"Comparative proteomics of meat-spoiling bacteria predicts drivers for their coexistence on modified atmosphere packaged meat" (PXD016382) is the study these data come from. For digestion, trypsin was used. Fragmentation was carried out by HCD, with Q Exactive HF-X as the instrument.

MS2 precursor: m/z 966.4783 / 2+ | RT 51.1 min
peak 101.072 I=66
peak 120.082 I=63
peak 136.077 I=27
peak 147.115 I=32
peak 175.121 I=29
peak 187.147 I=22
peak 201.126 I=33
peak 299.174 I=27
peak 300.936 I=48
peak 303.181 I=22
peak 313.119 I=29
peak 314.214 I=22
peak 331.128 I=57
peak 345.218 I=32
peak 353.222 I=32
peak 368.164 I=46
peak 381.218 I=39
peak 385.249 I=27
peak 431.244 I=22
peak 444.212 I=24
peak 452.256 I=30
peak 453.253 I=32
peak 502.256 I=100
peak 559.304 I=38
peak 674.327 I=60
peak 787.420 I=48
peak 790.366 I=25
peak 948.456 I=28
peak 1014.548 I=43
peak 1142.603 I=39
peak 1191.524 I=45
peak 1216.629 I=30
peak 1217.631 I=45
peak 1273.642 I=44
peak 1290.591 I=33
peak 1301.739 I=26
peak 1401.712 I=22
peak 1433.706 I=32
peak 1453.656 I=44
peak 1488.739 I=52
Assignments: 101.072 = immonium Q, 175.121 = y1, 303.181 = y2, 313.119 = b3-H2O, 331.128 = b3, 431.244 = y3, 444.212 = b4, 559.304 = y4, 674.327 = y5, 787.420 = y6, 1014.548 = y8, 1142.603 = y9, 1273.642 = y10, 1401.712 = y11, 1488.739 = y12
Best match: DSQISQMQNLLDQQQR, probability 99%
Modified residues: none
Share of listed intensity explained: 39%
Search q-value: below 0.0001
Species: Leuconostoc gelidum
Neutral mass: 1930.942 Da
Order not shown by the fragments: D1-Q3, N9-L10